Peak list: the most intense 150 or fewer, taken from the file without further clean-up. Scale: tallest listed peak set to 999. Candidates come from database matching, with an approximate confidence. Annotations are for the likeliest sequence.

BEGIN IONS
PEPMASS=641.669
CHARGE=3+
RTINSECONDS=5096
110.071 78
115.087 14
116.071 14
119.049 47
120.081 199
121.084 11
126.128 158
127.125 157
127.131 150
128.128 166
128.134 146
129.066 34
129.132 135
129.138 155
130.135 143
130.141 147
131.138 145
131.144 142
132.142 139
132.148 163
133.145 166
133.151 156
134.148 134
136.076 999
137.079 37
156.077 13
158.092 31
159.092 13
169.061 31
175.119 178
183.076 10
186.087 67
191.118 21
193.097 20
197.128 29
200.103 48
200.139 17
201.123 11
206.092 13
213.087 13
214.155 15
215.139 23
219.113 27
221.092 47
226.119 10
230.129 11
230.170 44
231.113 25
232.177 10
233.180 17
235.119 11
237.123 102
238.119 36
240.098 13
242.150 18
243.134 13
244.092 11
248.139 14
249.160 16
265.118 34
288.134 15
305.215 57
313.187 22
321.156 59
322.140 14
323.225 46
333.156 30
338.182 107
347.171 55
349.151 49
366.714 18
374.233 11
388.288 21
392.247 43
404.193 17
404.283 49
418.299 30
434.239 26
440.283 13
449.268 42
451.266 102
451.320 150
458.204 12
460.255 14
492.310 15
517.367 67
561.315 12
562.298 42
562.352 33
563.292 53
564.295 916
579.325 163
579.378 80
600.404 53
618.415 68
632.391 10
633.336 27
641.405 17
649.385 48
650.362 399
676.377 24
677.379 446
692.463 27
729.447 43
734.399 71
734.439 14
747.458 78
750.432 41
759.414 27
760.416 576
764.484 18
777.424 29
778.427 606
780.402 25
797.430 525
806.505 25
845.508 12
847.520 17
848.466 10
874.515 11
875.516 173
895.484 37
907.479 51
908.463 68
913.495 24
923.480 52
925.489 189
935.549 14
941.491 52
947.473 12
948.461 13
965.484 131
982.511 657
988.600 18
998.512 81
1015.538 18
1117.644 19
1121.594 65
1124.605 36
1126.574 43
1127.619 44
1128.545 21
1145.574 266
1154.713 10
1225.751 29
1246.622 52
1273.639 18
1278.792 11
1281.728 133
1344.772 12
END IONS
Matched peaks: 175.119 y1; 338.182 y2; 451.266 y3; 579.325 y4; 650.362 y5; 797.430 y6; 925.489 y7; 982.511 y8; 1145.574 y9; 1246.622 y10; 392.247 b1; 449.268 b2; 564.295 b3; 677.379 b4; 778.427 b5; 941.491 b6; 998.512 b7; 1126.574 b8; 1273.639 b9; 158.092 y1-NH3; 321.156 y2-NH3; 434.239 y3-NH3; 561.315 y4-H2O; 562.298 y4-NH3; 633.336 y5-NH3; 780.402 y6-NH3; 908.463 y7-NH3; 965.484 y8-NH3; 1128.545 y9-NH3; 760.416 b5-H2O; 923.480 b6-H2O; 649.385 a4; 750.432 a5; 913.495 a6; 186.087 internal GQ; 191.118 internal FA-CO; 193.097 internal YG-CO; 197.128 internal IT-H2O; 200.103 internal AQ; 214.155 internal QL-CO; 215.139 internal IT; 219.113 internal FA; 221.092 internal YG; 237.123 internal TY-CO; 242.150 internal QL; 265.118 internal TY; 313.187 internal AQL; 322.140 internal TYG; 333.156 internal GQF; 347.171 internal QFA; 349.151 internal YGQ; 404.193 internal GQFA; 460.255 internal FAQL; 120.081 immonium F; 136.076 immonium Y; 305.215 tag ion; 126.128 reporter ion; 127.125 reporter ion; 127.131 reporter ion; 128.128 reporter ion; 128.134 reporter ion; 129.132 reporter ion; 129.138 reporter ion; 130.135 reporter ion; 130.141 reporter ion; 131.138 reporter ion; 131.144 reporter ion; 132.142 reporter ion; 132.148 reporter ion; 133.145 reporter ion; 133.151 reporter ion; 134.148 reporter ion; 121.084 immonium F M+1; 137.079 immonium Y M+1
Call: (tmtpro)-SGDITYGQFAQLYR [99%]
Calculated mass: 1921.9859 Da
Intensity explained: 81%
Taxon: Rattus norvegicus
Neutral mass: 1921.985 Da
Residues whose order the peaks leave open: none

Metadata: Sampled organism(s): Rattus norvegicus. Conditions of this sample: material: hippocampus; time: young adult (8 weeks old at start); tmt mix: ethanol gavage and water gavage rats; fraction: 4. For digestion, trypsin was used. Recorded on Q Exactive HF.